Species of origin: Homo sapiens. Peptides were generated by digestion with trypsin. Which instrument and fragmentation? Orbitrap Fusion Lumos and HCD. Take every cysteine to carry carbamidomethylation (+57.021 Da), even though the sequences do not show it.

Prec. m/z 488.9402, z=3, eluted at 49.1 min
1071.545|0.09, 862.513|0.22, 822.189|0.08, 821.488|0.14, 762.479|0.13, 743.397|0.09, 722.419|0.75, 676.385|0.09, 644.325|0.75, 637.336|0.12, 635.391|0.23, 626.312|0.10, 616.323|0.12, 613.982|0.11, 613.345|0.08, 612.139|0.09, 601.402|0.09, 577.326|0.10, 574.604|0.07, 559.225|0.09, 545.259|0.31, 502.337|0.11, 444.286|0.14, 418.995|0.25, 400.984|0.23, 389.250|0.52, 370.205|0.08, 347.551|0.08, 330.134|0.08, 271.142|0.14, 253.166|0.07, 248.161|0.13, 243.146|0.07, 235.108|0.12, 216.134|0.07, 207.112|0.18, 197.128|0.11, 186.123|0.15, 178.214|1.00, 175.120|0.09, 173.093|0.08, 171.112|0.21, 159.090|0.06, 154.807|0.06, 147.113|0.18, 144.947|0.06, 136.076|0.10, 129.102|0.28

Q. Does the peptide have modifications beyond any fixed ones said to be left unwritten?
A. Yes. Mods: a diglycine remnant of ubiquitin on K11.

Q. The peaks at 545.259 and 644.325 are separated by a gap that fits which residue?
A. The peaks are 99.066 apart, matching valine (V) with residue mass 99.068.

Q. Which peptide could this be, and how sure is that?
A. SKAEEVVSFVK[GG]K - almost certain

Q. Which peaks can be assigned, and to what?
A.
129.10  y1-H2O
147.11  y1
216.13  b2
389.25  y2
545.26  b5
626.31  b6-H2O
635.39  y4
644.33  b6
722.42  y5
743.40  b7
821.49  y6

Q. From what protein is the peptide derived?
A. FUN14 domain-containing protein 2 (FUNDC2, Q9BWH2), residues 160 to 171.